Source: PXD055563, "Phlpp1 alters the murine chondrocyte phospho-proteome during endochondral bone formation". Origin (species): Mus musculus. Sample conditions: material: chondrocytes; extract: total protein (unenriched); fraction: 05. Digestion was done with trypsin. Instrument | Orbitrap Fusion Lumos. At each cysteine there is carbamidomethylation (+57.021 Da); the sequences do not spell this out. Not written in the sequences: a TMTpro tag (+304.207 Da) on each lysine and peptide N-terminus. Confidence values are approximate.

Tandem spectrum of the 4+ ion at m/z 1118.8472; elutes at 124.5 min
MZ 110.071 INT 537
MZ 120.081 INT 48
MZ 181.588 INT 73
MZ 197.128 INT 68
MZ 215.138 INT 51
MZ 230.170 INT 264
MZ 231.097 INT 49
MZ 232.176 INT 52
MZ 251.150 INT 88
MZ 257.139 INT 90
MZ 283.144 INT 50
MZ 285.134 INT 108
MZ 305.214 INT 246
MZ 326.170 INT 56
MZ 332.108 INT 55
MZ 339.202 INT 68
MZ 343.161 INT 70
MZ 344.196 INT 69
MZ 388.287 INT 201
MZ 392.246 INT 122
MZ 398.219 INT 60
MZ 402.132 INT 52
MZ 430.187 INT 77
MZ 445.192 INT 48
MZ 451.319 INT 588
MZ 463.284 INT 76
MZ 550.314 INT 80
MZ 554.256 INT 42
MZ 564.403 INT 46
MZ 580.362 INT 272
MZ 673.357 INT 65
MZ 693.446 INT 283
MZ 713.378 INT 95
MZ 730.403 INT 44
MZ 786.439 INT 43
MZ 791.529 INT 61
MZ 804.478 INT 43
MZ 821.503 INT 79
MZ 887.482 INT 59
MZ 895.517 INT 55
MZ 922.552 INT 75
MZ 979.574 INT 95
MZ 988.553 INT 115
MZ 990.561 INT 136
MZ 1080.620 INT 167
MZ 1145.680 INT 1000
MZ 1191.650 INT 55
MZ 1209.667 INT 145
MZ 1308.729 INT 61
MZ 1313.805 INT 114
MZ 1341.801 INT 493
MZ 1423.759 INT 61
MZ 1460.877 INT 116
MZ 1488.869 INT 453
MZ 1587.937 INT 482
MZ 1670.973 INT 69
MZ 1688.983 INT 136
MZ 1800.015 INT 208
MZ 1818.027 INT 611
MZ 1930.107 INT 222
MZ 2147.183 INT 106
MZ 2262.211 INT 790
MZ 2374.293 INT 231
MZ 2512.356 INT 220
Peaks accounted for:
y1 +K: 451.319
y2 +E: 580.362
y3 +L: 693.446
y4 +Q: 821.503
y5 +T: 922.552
y6 +G: 979.574
y7 +T: 1080.620
y8 +E: 1209.667
y9 +V: 1308.729
y10 +D: 1423.759
b1 +S: 392.246
b2 +A: 463.284
b3 +S: 550.314
b4 +Y: 713.378
b5 +K: 1145.680
b7 +PV: 1341.801
b8 +F: 1488.869
b9 +V: 1587.937
b10 +T: 1688.983
b11 +E: 1818.027
b14 +ITD: 2147.183
b15 +D: 2262.211
b17 +LH: 2512.356
y4-17: 804.478
y8-18: 1191.650
b10-18: 1670.973
b11-18: 1800.015
a7: 1313.805
a8: 1460.877
internal-PV: 197.128
internal-IT: 215.138
internal-TE: 231.097
internal-LH: 251.150
internal-HF-28: 257.139
internal-HF: 285.134
internal-TDD: 332.108
internal-VQD: 343.161
internal-PVF: 344.196
internal-LHF: 398.219
internal-ITDD: 445.192
internal-PVFVTE: 673.357
Imm-H: 110.071
Imm-F: 120.081
tag ion: 305.214
Best hit: SASYKPVFVTEITDDLHFYVQDVETGTQLEK
Chance of being right: 99%
Chemical formula: C185[13C]21H318N40[15N]6O63 | Calculated mass: 4471.3620 Da | Precursor error: -0.5 ppm | Share of listed intensity explained: 82% | Bonds covered: 23 of 30 | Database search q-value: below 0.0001 | Protein match: Staphylococcal nuclease domain-containing protein 1 (Snd1, Q78PY7) | Order not fixed by the main ion series: P6-V7, I12-D14, L16-H17, F18-Q21